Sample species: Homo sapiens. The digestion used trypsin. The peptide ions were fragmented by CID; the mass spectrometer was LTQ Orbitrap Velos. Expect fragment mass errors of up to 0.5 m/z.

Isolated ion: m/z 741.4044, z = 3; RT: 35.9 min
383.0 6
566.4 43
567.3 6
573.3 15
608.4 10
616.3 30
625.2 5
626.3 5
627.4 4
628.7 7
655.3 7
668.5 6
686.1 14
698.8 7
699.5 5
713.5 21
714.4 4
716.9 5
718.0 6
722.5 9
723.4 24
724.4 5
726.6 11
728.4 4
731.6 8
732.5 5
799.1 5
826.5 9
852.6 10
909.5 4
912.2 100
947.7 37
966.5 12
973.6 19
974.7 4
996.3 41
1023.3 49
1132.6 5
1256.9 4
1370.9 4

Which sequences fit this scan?
  [+57.0215]-C[+71.0371]PAPELLGGPSVFLFPPKPK | highly likely, 90%

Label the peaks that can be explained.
[(566.4, "y5"), (713.5, "y6 +F"), (826.5, "y7 +L"), (973.6, "y8 +F"), (1370.9, "y13"), (686.1, "y13++"), (799.1, "y15++ +LL"), (912.2, "y17++ +PE"), (608.4, "y17+++"), (947.7, "y18++ +A"), (996.3, "y19++ +P"), (626.3, "b5"), (852.6, "b7 +LL"), (909.5, "b8 +G"), (966.5, "b9 +G"), (1132.6, "b11-H2O"), (616.3, "b12-H2O++"), (567.3, "y5 13C"), (714.4, "y6 13C"), (974.7, "y8 13C")]

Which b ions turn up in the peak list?
b5, b7, b8 and b9.